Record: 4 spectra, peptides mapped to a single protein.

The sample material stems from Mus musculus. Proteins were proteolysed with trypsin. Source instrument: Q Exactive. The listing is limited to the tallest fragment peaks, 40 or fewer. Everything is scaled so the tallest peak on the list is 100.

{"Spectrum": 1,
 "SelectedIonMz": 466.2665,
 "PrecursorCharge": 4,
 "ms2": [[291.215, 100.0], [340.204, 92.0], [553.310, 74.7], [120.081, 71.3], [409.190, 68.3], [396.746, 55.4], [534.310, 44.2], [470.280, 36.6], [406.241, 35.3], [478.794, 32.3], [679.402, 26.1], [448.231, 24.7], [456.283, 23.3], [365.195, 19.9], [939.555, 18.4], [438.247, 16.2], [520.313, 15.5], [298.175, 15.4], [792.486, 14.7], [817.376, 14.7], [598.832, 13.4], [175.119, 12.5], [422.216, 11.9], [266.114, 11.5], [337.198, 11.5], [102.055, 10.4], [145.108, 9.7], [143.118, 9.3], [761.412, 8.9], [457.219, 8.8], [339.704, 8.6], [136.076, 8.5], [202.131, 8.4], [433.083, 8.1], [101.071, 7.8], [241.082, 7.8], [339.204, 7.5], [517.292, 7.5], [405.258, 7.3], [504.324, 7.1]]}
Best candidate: [+144.1021]-FK[+144.1021]DIFQEIFDK[+144.1021]
Posterior probability: 99%
Peak labels: 291.215: y1; 406.241: y2; 553.310: y3; 679.402: b3; 340.204: b3++; 792.486: b4; 396.746: b4++; 939.555: b5; 470.280: b5++; 534.310: b6++; 598.832: b7++; 101.071: immonium Q; 102.055: immonium E; 120.081: immonium F; 145.108: whole tag

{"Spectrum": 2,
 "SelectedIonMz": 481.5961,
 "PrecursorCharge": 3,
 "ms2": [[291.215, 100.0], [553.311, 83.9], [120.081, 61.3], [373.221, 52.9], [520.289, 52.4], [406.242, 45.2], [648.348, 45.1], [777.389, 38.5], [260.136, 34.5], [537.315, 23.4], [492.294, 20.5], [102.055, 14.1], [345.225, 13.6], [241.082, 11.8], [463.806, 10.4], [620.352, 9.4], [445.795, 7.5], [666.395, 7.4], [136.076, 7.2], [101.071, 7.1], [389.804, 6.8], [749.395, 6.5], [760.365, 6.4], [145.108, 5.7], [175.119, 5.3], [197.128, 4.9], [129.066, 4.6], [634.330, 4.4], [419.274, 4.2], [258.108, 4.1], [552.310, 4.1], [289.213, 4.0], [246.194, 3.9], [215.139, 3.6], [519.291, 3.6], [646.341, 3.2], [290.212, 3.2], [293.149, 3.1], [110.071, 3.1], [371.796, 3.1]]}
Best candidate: [+144.1021]-DIFQEIFDK[+144.1021]
Posterior probability: 99%
Peak labels: 291.215: y1; 406.242: y2; 553.311: y3; 666.395: y4; 260.136: b1; 373.221: b2; 520.289: b3; 648.348: b4; 777.389: b5; 760.365: b5-NH3; 345.225: a2; 492.294: a3; 620.352: a4; 749.395: a5; 258.108: QE internal; 101.071: immonium Q; 102.055: immonium E; 120.081: immonium F; 145.108: whole tag

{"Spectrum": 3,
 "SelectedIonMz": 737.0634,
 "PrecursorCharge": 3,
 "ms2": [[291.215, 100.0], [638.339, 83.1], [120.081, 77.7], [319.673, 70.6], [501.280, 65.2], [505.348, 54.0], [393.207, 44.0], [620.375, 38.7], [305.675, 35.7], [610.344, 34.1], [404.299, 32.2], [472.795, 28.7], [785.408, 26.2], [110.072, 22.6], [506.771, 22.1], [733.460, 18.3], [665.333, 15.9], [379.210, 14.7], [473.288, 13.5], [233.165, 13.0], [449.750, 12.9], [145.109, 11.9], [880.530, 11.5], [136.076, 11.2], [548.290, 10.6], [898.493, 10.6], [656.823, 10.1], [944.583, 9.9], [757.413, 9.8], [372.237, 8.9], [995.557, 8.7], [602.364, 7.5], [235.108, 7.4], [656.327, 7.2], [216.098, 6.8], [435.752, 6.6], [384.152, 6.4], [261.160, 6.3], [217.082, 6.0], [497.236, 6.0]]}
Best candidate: [+144.1021]-LNEHFLNTTDFLDTIK[+144.1021]
Posterior probability: 99%
Peak labels: 291.215: y1; 404.299: y2; 505.348: y3; 620.375: y4; 733.460: y5; 880.530: y6; 995.557: y7; 372.237: b2; 501.280: b3; 638.339: b4; 319.673: b4++; 785.408: b5; 393.207: b5++; 898.493: b6; 449.750: b6++; 506.771: b7++; 665.333: b10++; 602.364: y4-H2O; 548.290: b8-H2O++; 656.327: b10-H2O++; 656.823: b10-NH3++; 473.288: a3; 610.344: a4; 757.413: a5; 216.098: NT internal; 217.082: TD internal; 233.165: FL-CO internal; 261.160: FL internal; 110.072: immonium H; 120.081: immonium F; 145.109: whole tag

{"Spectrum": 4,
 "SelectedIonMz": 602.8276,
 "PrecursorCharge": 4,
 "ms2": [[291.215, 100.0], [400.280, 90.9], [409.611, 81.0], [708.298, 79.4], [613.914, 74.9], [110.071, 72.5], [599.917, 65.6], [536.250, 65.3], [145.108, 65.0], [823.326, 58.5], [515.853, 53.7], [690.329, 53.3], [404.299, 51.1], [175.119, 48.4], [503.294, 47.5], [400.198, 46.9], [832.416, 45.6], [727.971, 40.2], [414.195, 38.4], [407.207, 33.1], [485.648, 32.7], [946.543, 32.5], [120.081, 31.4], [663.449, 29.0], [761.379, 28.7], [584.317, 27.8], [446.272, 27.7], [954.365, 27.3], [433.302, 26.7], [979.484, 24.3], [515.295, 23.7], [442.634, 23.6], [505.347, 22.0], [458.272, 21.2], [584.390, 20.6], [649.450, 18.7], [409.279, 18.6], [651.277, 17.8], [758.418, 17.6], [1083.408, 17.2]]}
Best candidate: [+144.1021]-IK[+144.1021]VEK[+144.1021]PVVEMDGDEMTR
Posterior probability: 99%
Peak labels: 175.119: y1; 407.207: y3; 536.250: y4; 651.277: y5; 708.298: y6; 823.326: y7; 954.365: y8; 1083.408: y9; 515.853: b5++; 613.914: b7++; 409.611: b7+++; 663.449: b8++; 442.634: b8+++; 727.971: b9++; 485.648: b9+++; 145.108: whole tag

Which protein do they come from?
Isocitrate dehydrogenase [NADP], mitochondrial (Idh2, P54071).

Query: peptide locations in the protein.
IKVEKPVVEMDGDEMTR (44-60), FKDIFQEIFDK (262-272), DIFQEIFDK (264-272), LNEHFLNTTDFLDTIK (427-442).

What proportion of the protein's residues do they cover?
The covered part amounts to 44 of 452 residues (10%).